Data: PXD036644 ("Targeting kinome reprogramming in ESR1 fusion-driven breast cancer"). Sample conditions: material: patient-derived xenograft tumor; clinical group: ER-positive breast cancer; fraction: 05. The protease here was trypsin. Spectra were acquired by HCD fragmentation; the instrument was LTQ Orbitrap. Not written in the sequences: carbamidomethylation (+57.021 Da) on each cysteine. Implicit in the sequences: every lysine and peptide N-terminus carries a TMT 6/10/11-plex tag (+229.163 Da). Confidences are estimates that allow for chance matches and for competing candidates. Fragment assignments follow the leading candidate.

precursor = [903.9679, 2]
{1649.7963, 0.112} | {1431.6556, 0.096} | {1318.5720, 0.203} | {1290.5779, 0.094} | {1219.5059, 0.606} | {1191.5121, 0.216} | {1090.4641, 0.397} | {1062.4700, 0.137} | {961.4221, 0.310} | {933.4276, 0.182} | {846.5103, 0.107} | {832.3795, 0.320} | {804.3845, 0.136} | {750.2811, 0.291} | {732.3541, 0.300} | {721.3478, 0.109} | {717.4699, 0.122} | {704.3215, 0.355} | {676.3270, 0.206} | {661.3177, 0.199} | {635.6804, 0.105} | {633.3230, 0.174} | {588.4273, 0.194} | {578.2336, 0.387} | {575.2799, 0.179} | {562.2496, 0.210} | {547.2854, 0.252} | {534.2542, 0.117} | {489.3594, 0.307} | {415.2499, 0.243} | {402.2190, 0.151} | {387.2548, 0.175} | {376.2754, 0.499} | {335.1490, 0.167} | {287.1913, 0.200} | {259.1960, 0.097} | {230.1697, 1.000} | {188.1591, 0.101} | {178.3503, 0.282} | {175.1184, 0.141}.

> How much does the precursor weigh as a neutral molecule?
By the relation M = (m/z − 1.00728) × 2, M is 1805.921 Da.

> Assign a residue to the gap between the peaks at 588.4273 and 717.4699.
gap=129.0426; residue=glutamate (E); residue mass=129.0426

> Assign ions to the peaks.
376.2754 (y1+ +K); 489.3594 (y2+ +L); 588.4273 (y3+ +V); 717.4699 (y4+ +E); 846.5103 (y5+ +E); 287.1913 (b1+ +G); 415.2499 (b2+ +Q); 575.2799 (b3+ +C); 704.3215 (b4+ +E); 832.3795 (b5+ +Q); 961.4221 (b6+ +E); 1090.4641 (b7+ +E); 1219.5059 (b8+ +E); 1318.5720 (b9+ +V); 1431.6556 (b10+ +L); 259.1960 (a1+); 387.2548 (a2+); 547.2854 (a3+); 676.3270 (a4+); 804.3845 (a5+); 933.4276 (a6+); 1062.4700 (a7+); 1191.5121 (a8+); 1290.5779 (a9+); 230.1697 (tag ion)

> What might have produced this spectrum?
- GQCEQEEEVLK 0.99

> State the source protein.
Lysine-specific demethylase 3A (KDM3A, Q9Y4C1, Homo sapiens), residues 1138 to 1148.

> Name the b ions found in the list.
b1, b2, b3, b4, b5, b6, b7, b8, b9 and b10.